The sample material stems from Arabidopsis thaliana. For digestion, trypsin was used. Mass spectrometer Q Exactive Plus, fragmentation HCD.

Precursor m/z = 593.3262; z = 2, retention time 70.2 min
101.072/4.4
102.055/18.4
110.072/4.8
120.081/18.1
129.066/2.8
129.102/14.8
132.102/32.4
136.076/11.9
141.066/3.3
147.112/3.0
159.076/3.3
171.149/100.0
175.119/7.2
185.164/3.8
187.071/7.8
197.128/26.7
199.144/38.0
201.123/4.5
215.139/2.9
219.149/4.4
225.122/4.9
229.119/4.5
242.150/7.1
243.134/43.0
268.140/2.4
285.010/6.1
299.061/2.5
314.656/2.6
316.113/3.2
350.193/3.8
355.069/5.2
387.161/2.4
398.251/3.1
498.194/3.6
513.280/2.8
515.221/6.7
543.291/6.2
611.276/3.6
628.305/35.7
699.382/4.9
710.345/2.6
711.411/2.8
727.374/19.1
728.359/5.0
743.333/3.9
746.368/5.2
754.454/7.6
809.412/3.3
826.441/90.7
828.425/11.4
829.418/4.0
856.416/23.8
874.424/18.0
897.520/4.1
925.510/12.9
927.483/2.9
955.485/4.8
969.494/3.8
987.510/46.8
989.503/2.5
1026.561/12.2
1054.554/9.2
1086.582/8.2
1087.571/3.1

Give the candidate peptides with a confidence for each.
1) VVLQRDDVEL, probability 99%

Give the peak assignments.
132.10,y(1)+
746.37,y(6)+
874.42,y(7)+
987.51,y(8)+
1086.58,y(9)+
199.14,b(2)+
711.41,b(6)+
826.44,b(7)+
925.51,b(8)+
1054.55,b(9)+
243.13,y(2)-H2O+
728.36,y(6)-H2O+
856.42,y(7)-H2O+
969.49,y(8)-H2O+
809.41,b(7)-NH3+
171.15,a(2)+
897.52,a(8)+
1026.56,a(9)+
201.12,int. VE-CO
229.12,int. VE
242.15,int. LQ
387.16,int. RDD
398.25,int. LQR
513.28,int. LQRD
515.22,int. QRDD
101.07,imm(Q)
102.06,imm(E)

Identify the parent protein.
Glyceraldehyde-3-phosphate dehydrogenase GAPC2, cytosolic (GAPC2, Q9FX54), residues 23 to 32; number of other genes with the same peptide: 3.